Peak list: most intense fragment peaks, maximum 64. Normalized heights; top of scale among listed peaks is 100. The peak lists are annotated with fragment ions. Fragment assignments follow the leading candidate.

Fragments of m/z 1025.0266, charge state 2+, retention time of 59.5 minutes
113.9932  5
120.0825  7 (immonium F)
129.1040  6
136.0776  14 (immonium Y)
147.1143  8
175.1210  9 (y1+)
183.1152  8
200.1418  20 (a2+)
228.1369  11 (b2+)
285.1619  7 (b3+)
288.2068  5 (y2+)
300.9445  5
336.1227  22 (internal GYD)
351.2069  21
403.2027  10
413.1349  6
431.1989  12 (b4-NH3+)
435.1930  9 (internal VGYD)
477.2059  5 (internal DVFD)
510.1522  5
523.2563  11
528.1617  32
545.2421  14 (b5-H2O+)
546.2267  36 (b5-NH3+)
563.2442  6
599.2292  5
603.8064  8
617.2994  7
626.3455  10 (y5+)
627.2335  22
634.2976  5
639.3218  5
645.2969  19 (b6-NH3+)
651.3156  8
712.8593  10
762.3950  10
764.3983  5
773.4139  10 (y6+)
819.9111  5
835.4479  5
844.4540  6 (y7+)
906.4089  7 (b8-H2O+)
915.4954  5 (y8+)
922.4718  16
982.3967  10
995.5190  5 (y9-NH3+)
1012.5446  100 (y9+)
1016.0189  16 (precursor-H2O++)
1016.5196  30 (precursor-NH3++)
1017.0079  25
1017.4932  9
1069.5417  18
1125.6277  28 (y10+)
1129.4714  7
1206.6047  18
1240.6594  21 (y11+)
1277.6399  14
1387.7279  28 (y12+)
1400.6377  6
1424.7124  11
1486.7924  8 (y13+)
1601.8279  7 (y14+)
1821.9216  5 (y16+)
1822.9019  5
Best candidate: QVGYDVFDLPAAFSNHIR
Certainty: very strong, 99%
Modified residues: none | Theoretical neutral mass: 2048.0116 Da | Precursor error: +13.2 ppm | Matched intensity: 57% | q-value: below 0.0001 | Precursor neutral mass: 2048.039 Da

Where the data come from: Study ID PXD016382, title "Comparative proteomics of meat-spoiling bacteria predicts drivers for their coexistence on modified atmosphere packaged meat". Sample details: material: bacterial cells; medium: meat simulation medium; time: exponential growth phase. Peptides were generated by digestion with trypsin. Peptides were fragmented with HCD and the spectra were recorded on Q Exactive HF-X.